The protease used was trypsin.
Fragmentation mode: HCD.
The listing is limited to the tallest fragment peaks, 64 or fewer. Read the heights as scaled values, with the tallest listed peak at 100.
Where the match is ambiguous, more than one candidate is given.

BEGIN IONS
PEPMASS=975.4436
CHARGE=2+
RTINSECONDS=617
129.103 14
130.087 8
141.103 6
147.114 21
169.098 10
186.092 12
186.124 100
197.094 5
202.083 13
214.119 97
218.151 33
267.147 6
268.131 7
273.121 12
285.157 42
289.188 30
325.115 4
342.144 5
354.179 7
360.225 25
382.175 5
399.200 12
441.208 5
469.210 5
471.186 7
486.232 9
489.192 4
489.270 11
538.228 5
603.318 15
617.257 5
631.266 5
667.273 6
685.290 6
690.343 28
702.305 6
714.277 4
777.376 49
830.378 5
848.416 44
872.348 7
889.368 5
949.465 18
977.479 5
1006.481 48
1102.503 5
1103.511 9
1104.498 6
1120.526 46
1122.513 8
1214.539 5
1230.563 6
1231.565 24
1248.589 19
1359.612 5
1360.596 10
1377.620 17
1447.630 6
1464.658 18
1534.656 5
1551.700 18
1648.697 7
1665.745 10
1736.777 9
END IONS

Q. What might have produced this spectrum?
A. NVANSSEQNGTASSNEAAAK, probability 99%

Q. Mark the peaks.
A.
mz,ion
129.103,y1-H2O
130.087,y1-NH3
147.114,y1
186.124,a2
197.094,b2-NH3
202.083,internal NS
214.119,b2
218.151,y2
267.147,b3-H2O
268.131,b3-NH3
273.121,internal ANS
285.157,b3
289.188,y3
360.225,y4
382.175,b4-NH3
399.200,b4
469.210,b5-NH3
486.232,b5
489.270,y5
603.318,y6
685.290,b7-NH3
690.343,y7
702.305,b7
777.376,y8
848.416,y9
949.465,y10
1006.481,y11
1103.511,y12-NH3
1120.526,y12
1230.563,y13-H2O
1231.565,y13-NH3
1248.589,y13
1359.612,y14-H2O
1360.596,y14-NH3
1377.620,y14
1447.630,y15-NH3
1464.658,y15
1534.656,y16-NH3
1551.700,y16
1648.697,y17-NH3
1665.745,y17
1736.777,y18

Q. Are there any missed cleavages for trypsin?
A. None.

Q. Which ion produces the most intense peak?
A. m/z 186.124 = a2; the first 2 residues (NV), charge 1+, minus CO.

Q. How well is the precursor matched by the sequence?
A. The error is +0.2 ppm relative to the theoretical m/z of 975.4434.

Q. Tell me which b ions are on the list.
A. b2, b3, b4, b5 and b7.